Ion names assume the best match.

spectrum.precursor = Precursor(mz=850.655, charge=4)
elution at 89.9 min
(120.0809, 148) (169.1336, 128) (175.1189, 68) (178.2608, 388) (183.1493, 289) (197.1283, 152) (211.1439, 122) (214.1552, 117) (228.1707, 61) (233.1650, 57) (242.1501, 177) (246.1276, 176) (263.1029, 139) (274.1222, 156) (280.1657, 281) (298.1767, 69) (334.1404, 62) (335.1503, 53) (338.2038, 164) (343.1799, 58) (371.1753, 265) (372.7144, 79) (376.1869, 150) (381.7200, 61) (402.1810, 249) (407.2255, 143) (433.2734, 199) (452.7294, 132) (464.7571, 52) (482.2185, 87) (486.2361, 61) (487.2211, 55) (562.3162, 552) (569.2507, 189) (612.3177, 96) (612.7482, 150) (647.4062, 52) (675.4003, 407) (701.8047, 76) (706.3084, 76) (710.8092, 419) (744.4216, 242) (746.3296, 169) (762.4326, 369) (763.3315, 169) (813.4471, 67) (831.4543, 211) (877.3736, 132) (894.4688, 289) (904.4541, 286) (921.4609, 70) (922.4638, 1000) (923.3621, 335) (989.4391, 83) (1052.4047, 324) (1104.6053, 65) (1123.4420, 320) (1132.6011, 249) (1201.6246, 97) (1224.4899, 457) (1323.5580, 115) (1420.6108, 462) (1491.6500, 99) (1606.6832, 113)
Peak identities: y1 +R 175.1189, y2 +C[Carbamidomethyl] 335.1503, y3 +F 482.2185, y4 +S 569.2507, y5 +H 706.3084, y6 +G 763.3315, y7 +C[Carbamidomethyl] 923.3621, y8 +E 1052.4047, y9 +A 1123.4420, y10 +T 1224.4899, y10^2+ 612.7482, y11 +V 1323.5580, y12 +P 1420.6108, y12^2+ 710.8092, y13 +A 1491.6500, y13^2+ 746.3296, y14 +D 1606.6832, y15^2+ +F 877.3736, b1 +[TMTpro]-Q 433.2734, b2 +E 562.3162, b3 +L 675.4003, b4 +S 762.4326, b5 +C[Carbamidomethyl] 922.4638, b7 +PL 1132.6011, y12-18^2+ 701.8047, y17-17^2+ 989.4391, b4-18 744.4216, b5-18 904.4541, a3 647.4062, a5 894.4688, a7 1104.6053, int(PV-28) 169.1336, int(PL-28) 183.1493, int(PV) 197.1283, int(PL) 211.1439, int(LQ-28) 214.1552, int(LQ) 242.1501, int(LC[Carbamidomethyl]-28) 246.1276, int(FD) 263.1029, int(LC[Carbamidomethyl]) 274.1222, int(PVT-18) 280.1657, int(PVT) 298.1767, int(FDA) 334.1404, int(C[Carbamidomethyl]PL) 371.1753, int(LFD) 376.1869, int(C[Carbamidomethyl]LQ) 402.1810, int(PLC[Carbamidomethyl]LQ) 612.3177, imm(F) 120.0809
Best hit: [TMTpro]-QELSC[Carbamidomethyl]PLC[Carbamidomethyl]LQLFDAPVTAEC[Carbamidomethyl]GHSFC[Carbamidomethyl]R
Conf.: 99%
Monoisotopic mass: 3398.5841 Da; Backbone bonds with an ion: 21 of 25; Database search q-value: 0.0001; Source protein: Tripartite motif-containing protein 72 (Trim72, Q1XH17); Position in protein: 10-35; Protein's organism: Mus musculus; Observed mass: 3398.591 Da

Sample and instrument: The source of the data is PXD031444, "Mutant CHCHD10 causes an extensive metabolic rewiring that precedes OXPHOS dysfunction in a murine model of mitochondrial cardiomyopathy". This one is from Mus musculus. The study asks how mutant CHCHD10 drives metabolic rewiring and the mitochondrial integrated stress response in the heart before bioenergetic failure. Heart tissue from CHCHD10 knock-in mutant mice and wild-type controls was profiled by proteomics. The sample: material: heart. The digest was prepared with trypsin. Fragmentation: HCD; instrument: Orbitrap Fusion Lumos.